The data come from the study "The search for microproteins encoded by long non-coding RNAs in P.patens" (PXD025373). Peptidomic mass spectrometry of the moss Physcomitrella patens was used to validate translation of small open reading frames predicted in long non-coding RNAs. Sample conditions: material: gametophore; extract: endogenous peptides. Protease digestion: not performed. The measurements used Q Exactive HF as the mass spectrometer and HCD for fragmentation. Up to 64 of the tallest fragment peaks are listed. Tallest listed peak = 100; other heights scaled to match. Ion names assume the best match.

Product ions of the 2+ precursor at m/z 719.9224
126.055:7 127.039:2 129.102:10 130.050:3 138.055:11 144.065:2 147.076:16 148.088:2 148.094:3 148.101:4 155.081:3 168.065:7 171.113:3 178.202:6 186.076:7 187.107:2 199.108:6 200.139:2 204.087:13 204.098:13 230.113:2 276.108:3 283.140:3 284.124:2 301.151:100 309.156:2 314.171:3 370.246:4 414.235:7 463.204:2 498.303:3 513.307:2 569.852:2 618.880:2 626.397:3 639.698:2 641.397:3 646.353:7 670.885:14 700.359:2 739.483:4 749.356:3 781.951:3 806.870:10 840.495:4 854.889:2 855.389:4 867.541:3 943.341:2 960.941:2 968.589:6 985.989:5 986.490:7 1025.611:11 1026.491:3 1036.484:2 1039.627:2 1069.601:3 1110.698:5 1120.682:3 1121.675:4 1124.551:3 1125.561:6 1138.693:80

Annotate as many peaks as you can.
147.076 = y(1)+ +Q | 204.098 = y(2)+ +G | 301.151 = y(3)+ +P | 414.235 = y(4)+ +L | 700.359 = y(7)+ +QSA | 1069.601 = y(11)+ | 171.113 = b(2)+ +VA | 370.246 = b(4)+ +KA | 498.303 = b(6)+ +GA | 626.397 = b(7)+ +K | 739.483 = b(8)+ +I | 867.541 = b(9)+ +Q | 1025.611 = b(11)+ +SA | 513.307 = b(11)++ | 1138.693 = b(12)+ +L | 569.852 = b(12)++ | 130.050 = y(1)-NH3+ | 283.140 = y(3)-H2O+ | 284.124 = y(3)-NH3+ | 1120.682 = b(12)-H2O+ | 1121.675 = b(12)-NH3+ | 1110.698 = a(12)+ | 155.081 = int. PG | 200.139 = int. AK

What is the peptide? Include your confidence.
  VAKAGAKIQSALPGQ (prob. 99%)

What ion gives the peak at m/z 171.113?
Identity of m/z 171.113: b(2)+ - the first 2 residues (VA), charge 1+.

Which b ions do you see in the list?
b2, b4, b6, b7, b8, b9, b11 and b12.

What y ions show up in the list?
y1, y2, y3, y4, y7 and y11.